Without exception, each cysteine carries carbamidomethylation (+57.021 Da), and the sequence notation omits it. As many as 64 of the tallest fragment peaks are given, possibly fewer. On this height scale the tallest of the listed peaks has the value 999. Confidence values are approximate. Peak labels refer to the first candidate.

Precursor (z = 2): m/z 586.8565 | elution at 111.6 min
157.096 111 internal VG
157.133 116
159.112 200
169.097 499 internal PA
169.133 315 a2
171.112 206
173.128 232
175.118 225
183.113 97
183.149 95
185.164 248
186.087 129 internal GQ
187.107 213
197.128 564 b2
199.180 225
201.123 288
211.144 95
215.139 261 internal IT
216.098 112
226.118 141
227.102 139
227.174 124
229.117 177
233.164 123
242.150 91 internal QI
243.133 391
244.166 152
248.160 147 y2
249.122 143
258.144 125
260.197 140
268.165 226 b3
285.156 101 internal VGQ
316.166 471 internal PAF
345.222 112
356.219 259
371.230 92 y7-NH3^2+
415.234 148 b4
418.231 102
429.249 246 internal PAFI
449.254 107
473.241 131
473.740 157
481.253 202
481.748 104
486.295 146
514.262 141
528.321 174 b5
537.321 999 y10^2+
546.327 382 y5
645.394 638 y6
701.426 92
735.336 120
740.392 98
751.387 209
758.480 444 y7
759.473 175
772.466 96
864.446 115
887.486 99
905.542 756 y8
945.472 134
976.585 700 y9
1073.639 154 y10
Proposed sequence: VPAFIVGQITK - high, 99%
Elemental formula: C56H93N13O14
Monoisotopic mass: 1171.6965 Da
Error: +1.7 ppm
Cleavages seen: 7 of 10
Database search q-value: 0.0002
Source protein: DNA repair protein RadA (radA, O66827)
Residues: 202-212
Measured neutral mass: 1171.698 Da
Specificity: one end was not made by the enzyme
Order taken from the database: G7-I9, T10-K11

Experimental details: Origin (species): Aquifex aeolicus. Recorded for this sample: strain: VF5; material: cells; medium: SME mineral medium with thiosulfate under H2/CO2; time: late exponential phase; extract: total protein extract (5% SDS), S-Trap digestion. Protease: trypsin. Fragment spectra were generated by HCD and measured on Q Exactive.